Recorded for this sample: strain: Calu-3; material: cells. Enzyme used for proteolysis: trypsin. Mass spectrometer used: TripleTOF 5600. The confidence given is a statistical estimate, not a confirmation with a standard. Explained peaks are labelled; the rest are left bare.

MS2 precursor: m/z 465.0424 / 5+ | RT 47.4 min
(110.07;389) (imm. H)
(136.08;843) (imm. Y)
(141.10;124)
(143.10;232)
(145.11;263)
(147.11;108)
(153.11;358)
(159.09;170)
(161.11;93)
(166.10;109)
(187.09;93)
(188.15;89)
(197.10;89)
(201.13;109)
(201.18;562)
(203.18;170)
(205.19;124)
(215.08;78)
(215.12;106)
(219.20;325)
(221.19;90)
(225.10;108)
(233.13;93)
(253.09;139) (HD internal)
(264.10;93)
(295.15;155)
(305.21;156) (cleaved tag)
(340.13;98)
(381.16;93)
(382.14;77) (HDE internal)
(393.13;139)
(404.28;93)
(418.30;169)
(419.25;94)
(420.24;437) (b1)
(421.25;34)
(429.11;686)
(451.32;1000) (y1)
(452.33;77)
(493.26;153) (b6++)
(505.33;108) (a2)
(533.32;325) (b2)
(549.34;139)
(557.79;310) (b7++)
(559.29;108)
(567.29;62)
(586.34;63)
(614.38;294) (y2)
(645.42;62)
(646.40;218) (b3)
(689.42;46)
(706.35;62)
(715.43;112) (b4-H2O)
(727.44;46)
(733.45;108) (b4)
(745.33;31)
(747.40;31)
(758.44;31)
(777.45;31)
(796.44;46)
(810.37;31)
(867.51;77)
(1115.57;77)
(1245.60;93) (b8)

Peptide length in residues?
14 residues in total.

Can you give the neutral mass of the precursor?
The calculation (m/z − 1.00728) × 5 returns 2320.176 Da.

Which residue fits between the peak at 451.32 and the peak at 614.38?
The spacing of 163.06 matches tyrosine (Y), whose residue mass is 163.06.

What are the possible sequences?
[+304.2054]-DLISHDEMFSDIYK[+304.2054] (99%)

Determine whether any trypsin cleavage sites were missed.
Count: 0.

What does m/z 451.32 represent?
Peak at m/z 451.32, assigned y1: the last residue (K), charge 1+.

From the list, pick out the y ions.
y1 and y2.

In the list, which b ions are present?
b1, b2, b3, b4, b6, b7 and b8.